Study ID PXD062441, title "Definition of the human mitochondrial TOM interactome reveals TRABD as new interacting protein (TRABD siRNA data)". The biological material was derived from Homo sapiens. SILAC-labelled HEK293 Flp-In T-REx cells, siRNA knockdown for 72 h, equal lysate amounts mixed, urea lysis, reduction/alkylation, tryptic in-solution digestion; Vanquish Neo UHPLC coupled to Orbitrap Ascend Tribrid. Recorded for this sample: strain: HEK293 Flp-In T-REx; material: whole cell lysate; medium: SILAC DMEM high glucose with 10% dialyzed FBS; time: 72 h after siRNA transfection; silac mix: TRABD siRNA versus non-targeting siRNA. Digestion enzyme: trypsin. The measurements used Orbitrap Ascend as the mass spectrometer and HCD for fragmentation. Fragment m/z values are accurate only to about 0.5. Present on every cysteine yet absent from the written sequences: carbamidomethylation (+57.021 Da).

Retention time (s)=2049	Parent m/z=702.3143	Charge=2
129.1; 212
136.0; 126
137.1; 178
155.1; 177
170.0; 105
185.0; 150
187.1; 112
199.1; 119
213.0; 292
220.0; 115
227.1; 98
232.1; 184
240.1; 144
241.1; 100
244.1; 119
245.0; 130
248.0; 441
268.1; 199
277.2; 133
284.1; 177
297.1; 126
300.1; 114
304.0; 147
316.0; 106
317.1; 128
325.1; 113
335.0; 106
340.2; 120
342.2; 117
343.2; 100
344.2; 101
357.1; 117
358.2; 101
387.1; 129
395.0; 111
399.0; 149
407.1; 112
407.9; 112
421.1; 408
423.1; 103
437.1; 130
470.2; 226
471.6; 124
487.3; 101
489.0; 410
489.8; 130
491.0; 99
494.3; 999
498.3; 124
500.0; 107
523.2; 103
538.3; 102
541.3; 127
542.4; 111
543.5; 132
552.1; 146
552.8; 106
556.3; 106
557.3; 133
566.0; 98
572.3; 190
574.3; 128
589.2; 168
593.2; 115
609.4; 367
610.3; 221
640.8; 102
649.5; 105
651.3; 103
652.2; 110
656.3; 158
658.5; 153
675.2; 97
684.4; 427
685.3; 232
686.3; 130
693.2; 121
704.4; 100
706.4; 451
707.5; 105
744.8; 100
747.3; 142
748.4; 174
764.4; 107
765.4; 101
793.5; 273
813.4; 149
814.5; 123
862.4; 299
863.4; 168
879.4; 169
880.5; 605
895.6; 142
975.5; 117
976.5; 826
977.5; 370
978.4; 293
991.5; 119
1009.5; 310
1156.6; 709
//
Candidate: SCFESSPDPELK(+8)
Estimated confidence: very high
Other candidates: none in contention
Elemental formula: C53[13C]6H90N12[15N]2O23S
Share of listed intensity explained: 31%
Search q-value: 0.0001
Protein: Serine/arginine repetitive matrix protein 2 (SRRM2, Q9UQ35)
Protein positions: 871-882
Order not shown by the fragments: S1-C2, P9-E10
Assignments:
155.1  y1
268.1  y2
494.3  y4
609.4  y5
706.4  y6
793.5  y7
880.5  y8
1009.5  y9
1156.6  y10
248.0  b2
395.0  b3
137.1  y1-H2O
862.4  y8-H2O
991.5  y9-H2O
593.2  b5-H2O
220.0  a2
693.2  p-H2O²⁺
707.5  y6+i